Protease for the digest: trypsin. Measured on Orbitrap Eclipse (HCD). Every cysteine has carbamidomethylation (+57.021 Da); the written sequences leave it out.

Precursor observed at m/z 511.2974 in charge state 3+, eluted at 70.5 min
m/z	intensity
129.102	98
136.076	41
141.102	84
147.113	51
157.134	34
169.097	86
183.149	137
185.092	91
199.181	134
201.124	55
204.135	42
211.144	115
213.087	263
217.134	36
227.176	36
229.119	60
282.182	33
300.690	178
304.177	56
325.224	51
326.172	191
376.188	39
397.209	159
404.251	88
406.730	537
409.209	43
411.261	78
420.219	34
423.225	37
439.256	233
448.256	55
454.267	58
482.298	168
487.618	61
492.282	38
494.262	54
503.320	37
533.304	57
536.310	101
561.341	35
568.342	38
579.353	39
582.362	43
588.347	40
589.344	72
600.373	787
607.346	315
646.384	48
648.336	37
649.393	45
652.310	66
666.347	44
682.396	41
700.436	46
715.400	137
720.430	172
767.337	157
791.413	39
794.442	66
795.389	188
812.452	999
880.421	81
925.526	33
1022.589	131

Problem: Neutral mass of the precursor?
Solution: 1530.870 Da, the result of (m/z minus 1.00728) times 3.

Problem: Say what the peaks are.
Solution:
- 147.113: y1+
- 404.251: y3+
- 503.320: y4+
- 600.373: y5+
- 300.690: y5++
- 715.400: y6+
- 812.452: y7+
- 406.730: y7++
- 1022.589: y9+
- 568.342: y10++
- 682.396: y12++
- 487.618: y13+++
- 169.097: b2+
- 282.182: b3+
- 397.209: b4+
- 607.346: b6+
- 720.430: b7+
- 129.102: y1-H2O+
- 582.362: y5-H2O+
- 794.442: y7-H2O+
- 454.267: y8-H2O++
- 492.282: b5-H2O+
- 141.102: a2+
- 579.353: a6+
- 183.149: int PL-CO
- 185.092: int PD-CO
- 201.124: int LD-CO
- 211.144: int PL
- 213.087: int PD
- 229.119: int LD
- 325.224: int PVK
- 326.172: int PLD
- 409.209: int PDPV
- 423.225: int PIPD
- 439.256: int PLDI
- 536.310: int PLDIP
- 649.393: int PLDIPI
- 666.347: int PDPVKE

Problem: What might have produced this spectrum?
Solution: APLDIPIPDPVKEK (99%)